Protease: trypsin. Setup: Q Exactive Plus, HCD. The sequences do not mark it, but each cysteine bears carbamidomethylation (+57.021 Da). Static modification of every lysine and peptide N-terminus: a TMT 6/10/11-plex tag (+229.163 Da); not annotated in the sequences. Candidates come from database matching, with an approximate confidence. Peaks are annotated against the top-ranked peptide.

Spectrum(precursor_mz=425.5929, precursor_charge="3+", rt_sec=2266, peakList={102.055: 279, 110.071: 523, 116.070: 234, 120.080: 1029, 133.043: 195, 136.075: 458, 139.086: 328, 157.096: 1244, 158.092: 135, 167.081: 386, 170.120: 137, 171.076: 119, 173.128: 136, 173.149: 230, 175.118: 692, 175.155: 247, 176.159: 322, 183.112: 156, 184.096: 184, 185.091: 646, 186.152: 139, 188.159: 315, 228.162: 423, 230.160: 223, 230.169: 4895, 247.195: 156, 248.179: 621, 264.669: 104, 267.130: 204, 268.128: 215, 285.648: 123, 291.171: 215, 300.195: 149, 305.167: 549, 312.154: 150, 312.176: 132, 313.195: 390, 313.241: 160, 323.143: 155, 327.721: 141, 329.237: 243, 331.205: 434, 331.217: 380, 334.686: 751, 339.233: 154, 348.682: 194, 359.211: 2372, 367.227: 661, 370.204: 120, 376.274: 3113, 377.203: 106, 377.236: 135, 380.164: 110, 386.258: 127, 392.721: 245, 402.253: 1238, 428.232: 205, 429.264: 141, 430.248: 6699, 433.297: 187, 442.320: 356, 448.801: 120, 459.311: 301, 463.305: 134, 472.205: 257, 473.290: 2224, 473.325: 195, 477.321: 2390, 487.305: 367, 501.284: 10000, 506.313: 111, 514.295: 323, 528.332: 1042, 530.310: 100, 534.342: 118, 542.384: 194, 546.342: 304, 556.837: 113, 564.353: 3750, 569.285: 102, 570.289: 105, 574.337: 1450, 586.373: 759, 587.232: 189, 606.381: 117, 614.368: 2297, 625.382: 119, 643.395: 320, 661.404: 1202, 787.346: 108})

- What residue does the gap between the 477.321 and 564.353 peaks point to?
  The interval measures 87.032 and matches serine (S), residue mass 87.032.

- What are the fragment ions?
  501.28 (b3) | 430.25 (b2) | 230.17 (cleaved tag) | 564.35 (y3) | 376.27 (y1) | 477.32 (y2) | 359.21 (b1) | 614.37 (b4) | 473.29 (a3) | 157.10 (internal PS-CO) | 402.25 (a2) | 661.40 (y4) | 586.37 (a4) | 185.09 (internal PS) | 331.21 (y4++) | 167.08 (internal PS-H2O) | 331.22 (a1) | 643.40 (y4-H2O) | 546.34 (y3-H2O) | 459.31 (y2-H2O) | 102.06 (E immonium) | 230.16 (y2-H2O++)

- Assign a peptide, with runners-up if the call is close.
  EAALPSTK
Certainty: 99%

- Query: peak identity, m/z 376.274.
  The peak at m/z 376.274 is the ion y1, which here means the last residue (K), charge 1+.

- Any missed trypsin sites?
  No site was missed.